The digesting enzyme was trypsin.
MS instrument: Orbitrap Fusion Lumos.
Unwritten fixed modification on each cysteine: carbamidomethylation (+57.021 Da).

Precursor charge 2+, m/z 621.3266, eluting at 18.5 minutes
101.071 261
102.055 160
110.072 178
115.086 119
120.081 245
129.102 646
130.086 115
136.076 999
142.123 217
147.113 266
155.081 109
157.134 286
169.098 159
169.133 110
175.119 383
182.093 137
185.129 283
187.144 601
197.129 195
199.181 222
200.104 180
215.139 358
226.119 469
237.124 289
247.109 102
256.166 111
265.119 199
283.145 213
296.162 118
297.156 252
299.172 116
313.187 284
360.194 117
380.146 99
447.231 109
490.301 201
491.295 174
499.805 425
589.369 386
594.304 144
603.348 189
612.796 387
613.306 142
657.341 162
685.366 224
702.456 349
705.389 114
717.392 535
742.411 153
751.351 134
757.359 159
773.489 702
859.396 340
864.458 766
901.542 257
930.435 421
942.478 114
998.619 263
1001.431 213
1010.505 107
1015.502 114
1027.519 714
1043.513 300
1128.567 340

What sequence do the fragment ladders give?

The neutral mass of the precursor (m/z 621.3266, 2+) is 1240.639 Da.

y series, C-terminal end first, starting from the mass of water plus a proton (19.018):
y1 147.113: +128.095 = K
y ion 603.348: +456.235 = an unassigned stretch
y ion 717.392: +114.044 = N
y ion 864.458: +147.066 = F
y ion 1027.519: +163.061 = Y
y ion 1128.567: +101.048 = T
The whole peptide (MH+) lies 113.08 above the last y ion, matching L/I

Sequence with mass gaps: LTYFN{456.235}K. I and L are not distinguished.

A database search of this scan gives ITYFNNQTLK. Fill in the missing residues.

NQTL accounts for the 456.235 gap (calc. 456.233).
Total: 1240.645 Da calculated, 1240.639 Da from the precursor.

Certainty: 90%
Fragment ions:
- imm(Q), 101.071
- imm(F), 120.081
- y1-H2O, 129.102
- y1-NH3, 130.086
- imm(Y), 136.076
- y1, 147.113
- a2, 187.144
- b2-H2O, 197.129
- b2, 215.139
- b3-H2O, 360.194
- y5, 603.348
- y6, 717.392
- y7, 864.458
- y8-NH3, 1010.505
- y8, 1027.519
- y9, 1128.567